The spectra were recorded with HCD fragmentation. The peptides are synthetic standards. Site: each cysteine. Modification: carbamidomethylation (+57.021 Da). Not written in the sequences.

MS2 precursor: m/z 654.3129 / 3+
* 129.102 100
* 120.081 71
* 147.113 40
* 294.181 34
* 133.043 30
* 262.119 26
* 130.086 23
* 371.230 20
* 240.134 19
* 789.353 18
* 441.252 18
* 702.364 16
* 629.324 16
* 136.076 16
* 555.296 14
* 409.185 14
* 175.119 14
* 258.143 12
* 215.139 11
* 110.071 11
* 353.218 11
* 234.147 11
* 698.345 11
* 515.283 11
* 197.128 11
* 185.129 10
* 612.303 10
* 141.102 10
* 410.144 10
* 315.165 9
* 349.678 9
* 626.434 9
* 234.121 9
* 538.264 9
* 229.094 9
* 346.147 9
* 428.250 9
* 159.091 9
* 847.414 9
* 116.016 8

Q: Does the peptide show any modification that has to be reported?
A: No, none.

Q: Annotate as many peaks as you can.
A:
- 129.102: y1-H2O
- 120.081: F immonium
- 147.113: y1
- 294.181: y2
- 133.043: C(cam) immonium
- 262.119: int FN
- 130.086: y1-NH3
- 371.230: b3
- 240.134: b2-H2O
- 789.353: b7
- 441.252: y3
- 702.364: y5
- 629.324: b6
- 555.296: y4
- 409.185: int FNF
- 258.143: b2
- 353.218: b3-H2O
- 515.283: b5
- 612.303: b6-NH3
- 315.165: b6++
- 538.264: y4-NH3
- 229.094: int NN
- 428.250: b4

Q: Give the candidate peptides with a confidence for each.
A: {"KEIGSNCLNNEFNFFK": 0.99}

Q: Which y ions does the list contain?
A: y1, y2, y3, y4 and y5.

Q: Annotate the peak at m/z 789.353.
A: It is b7 at m/z 789.353: the first 7 residues (KEIGSNC), charge 1+.